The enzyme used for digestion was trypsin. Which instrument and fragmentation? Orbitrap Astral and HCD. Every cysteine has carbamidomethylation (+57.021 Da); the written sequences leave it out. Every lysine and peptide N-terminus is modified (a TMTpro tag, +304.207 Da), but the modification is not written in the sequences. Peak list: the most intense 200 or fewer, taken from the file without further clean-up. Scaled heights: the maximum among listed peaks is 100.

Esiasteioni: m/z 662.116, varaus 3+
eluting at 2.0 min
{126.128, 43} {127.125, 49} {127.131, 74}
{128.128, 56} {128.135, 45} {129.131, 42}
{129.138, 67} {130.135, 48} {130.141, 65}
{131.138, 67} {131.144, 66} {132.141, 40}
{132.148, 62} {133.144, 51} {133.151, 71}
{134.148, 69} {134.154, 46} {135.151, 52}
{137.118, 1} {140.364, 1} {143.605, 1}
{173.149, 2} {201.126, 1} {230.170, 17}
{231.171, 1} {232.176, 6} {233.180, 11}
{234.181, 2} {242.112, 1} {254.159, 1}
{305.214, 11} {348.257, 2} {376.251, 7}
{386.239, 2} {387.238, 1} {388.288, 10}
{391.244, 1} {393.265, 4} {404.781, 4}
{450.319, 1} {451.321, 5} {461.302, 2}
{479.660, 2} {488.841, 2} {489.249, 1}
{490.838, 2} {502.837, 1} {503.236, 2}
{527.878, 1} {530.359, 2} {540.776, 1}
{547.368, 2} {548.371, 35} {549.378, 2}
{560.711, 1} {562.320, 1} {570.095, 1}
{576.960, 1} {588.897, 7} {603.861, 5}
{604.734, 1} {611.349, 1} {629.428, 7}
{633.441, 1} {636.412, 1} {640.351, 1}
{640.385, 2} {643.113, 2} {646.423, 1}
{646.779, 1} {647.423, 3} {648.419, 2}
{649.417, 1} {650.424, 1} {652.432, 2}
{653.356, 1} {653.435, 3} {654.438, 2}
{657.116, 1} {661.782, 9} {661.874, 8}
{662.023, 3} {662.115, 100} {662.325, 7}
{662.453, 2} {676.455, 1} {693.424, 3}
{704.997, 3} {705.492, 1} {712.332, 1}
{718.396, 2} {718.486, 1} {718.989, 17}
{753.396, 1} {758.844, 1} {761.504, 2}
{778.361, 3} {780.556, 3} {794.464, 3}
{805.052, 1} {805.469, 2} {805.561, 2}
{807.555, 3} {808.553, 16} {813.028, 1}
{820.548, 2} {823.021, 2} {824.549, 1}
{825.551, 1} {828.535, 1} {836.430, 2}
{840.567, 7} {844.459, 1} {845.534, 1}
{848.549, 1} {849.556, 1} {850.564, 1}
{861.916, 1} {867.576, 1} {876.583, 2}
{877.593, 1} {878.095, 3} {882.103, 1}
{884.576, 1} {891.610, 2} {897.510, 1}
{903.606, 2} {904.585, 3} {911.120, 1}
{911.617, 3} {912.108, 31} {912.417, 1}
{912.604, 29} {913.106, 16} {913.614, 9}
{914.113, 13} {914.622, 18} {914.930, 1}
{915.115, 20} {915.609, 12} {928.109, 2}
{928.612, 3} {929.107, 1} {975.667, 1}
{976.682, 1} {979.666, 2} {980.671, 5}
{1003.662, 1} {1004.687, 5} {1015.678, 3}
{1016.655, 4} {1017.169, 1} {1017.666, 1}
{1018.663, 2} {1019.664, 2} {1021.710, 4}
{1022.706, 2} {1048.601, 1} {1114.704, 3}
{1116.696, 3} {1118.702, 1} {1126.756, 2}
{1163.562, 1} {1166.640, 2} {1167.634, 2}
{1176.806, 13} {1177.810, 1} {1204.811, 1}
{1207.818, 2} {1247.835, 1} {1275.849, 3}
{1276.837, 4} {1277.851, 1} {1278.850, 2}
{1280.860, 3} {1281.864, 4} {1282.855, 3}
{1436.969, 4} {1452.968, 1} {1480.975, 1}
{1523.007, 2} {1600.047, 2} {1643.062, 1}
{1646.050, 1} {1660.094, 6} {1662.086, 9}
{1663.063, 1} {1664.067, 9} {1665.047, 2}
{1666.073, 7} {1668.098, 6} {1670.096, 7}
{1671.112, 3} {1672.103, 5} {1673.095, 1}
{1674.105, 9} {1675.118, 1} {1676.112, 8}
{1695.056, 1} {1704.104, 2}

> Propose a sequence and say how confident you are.
AKPVKPK, probability 95%

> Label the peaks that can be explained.
reporter ion = 126.128; reporter ion = 127.125; reporter ion = 127.131; reporter ion = 128.128; reporter ion = 128.135; reporter ion = 129.131; reporter ion = 129.138; reporter ion = 130.135; reporter ion = 130.141; reporter ion = 131.138; reporter ion = 131.144; reporter ion = 132.141; reporter ion = 132.148; reporter ion = 133.144; reporter ion = 133.151; reporter ion = 134.148; reporter ion = 134.154; reporter ion = 135.151; cleaved tag = 305.214; a1 = 348.257; b1 = 376.251; b2²⁺ = 404.781; y1 = 451.321; y3²⁺ = 490.838; b4²⁺ = 502.837; y2-H2O = 530.359; y2 = 548.371; y2 iso1 = 549.378; y5²⁺ = 588.897; int. KPV = 629.428; parent³⁺ = 662.115; parent³⁺ iso1 = 662.453; b5²⁺ = 718.989; a2 = 780.556; y6²⁺ = 805.052; y6²⁺ iso1 = 805.561; b2 = 808.553; a4 = 976.682; y3 = 980.671; b4 = 1004.687; y5 = 1176.806; y5 iso1 = 1177.810; b5 = 1436.969

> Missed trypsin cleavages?
None.

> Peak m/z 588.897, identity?
Ion y5²⁺ is the peak at m/z 588.897: the last 5 residues (PVKPK), charge 2+.